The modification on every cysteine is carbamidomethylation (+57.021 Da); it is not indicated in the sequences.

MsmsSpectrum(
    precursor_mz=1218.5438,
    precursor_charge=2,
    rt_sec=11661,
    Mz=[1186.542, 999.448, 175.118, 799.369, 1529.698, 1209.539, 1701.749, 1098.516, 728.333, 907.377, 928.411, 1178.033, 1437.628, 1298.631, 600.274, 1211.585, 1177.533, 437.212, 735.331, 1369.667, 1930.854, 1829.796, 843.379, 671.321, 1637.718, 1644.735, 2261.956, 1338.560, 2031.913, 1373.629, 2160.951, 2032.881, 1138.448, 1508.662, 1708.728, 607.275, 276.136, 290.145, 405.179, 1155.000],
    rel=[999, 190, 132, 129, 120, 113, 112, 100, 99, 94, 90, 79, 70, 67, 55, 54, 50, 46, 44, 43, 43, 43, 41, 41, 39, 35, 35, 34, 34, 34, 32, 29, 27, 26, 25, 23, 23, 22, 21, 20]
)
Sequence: KM[Dioxidation]ETTQGDCAALVAEAGAYFDR (80%)
Fragment matches:
175.12: y1+
290.15: y2+
437.21: y3+
600.27: y4+
728.33: y6+
799.37: y7+
843.38: y16++
928.41: y8+
999.45: y9+
1098.52: y10+
1209.54: parent-H2O++
1338.56: b12+
1437.63: b13+
1508.66: b14+
1637.72: b15+
2261.96: b21+

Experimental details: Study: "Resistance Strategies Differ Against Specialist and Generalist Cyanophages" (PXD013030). Cleaved with trypsin. Spectra were recorded on Q Exactive using HCD fragmentation.